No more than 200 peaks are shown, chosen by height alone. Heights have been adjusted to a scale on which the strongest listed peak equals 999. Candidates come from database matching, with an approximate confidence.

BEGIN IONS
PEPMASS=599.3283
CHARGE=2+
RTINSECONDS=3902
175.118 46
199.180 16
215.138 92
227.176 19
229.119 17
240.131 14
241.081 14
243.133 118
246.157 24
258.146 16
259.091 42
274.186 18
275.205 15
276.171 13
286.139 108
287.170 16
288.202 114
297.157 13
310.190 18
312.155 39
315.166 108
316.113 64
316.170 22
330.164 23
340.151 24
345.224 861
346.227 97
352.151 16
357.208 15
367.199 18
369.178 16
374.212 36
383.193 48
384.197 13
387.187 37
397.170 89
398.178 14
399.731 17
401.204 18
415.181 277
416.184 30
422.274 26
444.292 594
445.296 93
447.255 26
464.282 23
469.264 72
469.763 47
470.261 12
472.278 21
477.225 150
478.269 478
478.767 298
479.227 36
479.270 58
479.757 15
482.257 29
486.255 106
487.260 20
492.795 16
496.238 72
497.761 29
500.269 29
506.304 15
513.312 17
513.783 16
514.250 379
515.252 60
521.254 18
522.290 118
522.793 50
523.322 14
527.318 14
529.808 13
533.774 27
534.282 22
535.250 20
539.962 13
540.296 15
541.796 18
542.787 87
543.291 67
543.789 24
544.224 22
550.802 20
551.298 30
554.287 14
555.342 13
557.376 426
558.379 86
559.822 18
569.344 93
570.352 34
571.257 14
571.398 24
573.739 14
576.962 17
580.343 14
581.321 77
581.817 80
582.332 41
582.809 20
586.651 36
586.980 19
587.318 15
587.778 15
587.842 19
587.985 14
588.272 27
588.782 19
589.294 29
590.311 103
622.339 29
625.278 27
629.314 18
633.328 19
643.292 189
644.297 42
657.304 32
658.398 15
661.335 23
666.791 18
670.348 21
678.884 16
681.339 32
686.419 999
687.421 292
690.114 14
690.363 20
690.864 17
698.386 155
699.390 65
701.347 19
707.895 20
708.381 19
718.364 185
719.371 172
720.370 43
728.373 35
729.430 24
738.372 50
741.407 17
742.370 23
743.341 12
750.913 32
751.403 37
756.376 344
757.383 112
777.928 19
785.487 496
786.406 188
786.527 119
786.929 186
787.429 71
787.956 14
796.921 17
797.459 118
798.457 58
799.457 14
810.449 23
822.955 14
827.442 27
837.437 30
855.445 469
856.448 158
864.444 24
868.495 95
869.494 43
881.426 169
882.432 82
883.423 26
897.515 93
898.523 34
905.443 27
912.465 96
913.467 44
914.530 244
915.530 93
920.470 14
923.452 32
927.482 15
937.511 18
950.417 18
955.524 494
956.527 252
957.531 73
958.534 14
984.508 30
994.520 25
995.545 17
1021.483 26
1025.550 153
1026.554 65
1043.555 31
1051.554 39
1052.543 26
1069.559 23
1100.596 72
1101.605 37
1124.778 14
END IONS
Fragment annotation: 275.205 y2 +KK, 422.274 y3 +F, 569.344 y4 +F, 698.386 y5 +E, 797.459 y6 +V, 868.495 y7 +A, 955.524 y8 +S, 478.269 y8^2, 542.787 y9^2 +E, 243.133 b2 +LE, 330.164 b3 +S, 401.204 b4 +A, 500.269 b5 +V, 629.314 b6 +E, 923.452 b8 +FF, 1051.554 b9 +K, 937.511 y8-18, 469.264 y8-18^2, 533.774 y9-18^2, 312.155 b3-18, 383.193 b4-18, 482.257 b5-18, 905.443 b8-18, 215.138 a2, 472.278 a5, 384.197 b4-18 13C, 469.763 y8-18^2 13C, 470.261 y8-18^2 13C2, 478.767 y8^2 13C, 479.270 y8^2 13C2, 543.291 y9^2 13C, 543.789 y9^2 13C2, 570.352 y4 13C, 699.390 y5 13C, 798.457 y6 13C, 799.457 y6 13C2, 869.494 y7 13C, 956.527 y8 13C, 957.531 y8 13C2, 958.534 y8 13C3
Possible peptides:
* LESAVEFFKK (0.99)
Calculated mass: 1196.6441 Da | Error: -1.7 ppm | Explained intensity: 22% | Cleavages seen: 9 of 9 | Precursor neutral mass: 1196.642 Da

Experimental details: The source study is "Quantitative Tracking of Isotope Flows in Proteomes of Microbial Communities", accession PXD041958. Recorded for this sample: organism: acid mine drainage microbial community; material: biofilm; time: time point 0; setting: laboratory bioreactor, 40 °C, aerobic. Proteolysis was carried out with trypsin. Fragmentation: CID; instrument: LTQ Orbitrap Velos.